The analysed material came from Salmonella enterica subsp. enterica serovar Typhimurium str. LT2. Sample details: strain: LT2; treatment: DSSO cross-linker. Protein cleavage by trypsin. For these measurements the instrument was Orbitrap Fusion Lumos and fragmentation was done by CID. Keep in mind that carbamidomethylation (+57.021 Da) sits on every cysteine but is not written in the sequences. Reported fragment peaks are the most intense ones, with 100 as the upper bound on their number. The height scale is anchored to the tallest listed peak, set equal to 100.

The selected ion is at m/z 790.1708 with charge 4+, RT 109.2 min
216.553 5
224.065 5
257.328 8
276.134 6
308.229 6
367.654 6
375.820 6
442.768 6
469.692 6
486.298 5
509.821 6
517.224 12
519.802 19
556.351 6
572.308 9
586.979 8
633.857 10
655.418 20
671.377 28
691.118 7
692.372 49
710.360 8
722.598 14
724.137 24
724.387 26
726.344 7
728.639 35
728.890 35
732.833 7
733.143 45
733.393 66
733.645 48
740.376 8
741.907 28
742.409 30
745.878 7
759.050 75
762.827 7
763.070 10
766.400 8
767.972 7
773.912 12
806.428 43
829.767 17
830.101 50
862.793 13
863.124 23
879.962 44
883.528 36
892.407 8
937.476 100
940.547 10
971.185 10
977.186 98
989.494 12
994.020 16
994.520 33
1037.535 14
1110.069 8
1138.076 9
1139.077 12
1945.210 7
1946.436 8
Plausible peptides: {"DIPFVVLVGGSSLDFEVPQLVTDALAHYR": "90%"}
Molecular formula: C146H225N35O43
Monoisotopic mass: 3156.6496 Da
Bonds covered: 12 of 28
Peak identities: PFVVL internal = 556.351, b5 = 572.308, y15+++ = 586.979, PFVVLV internal = 655.418, b6 = 671.377, y12++ = 692.372, y27++++ = 733.143, y13-NH3++ = 733.393, y13++ = 741.907, y13++ isotope = 742.409, y21+++ = 759.050, y14++ = 806.428, y23+++ = 829.767, y23+++ isotope = 830.101, y24+++ = 862.793, y24+++ isotope = 863.124, y15++ = 879.962, b8 = 883.528, y16++ = 937.476, b9 = 940.547, y27+++ = 977.186, y17++ = 994.020, y17++ isotope = 994.520, y18++ = 1037.535, y21++ = 1138.076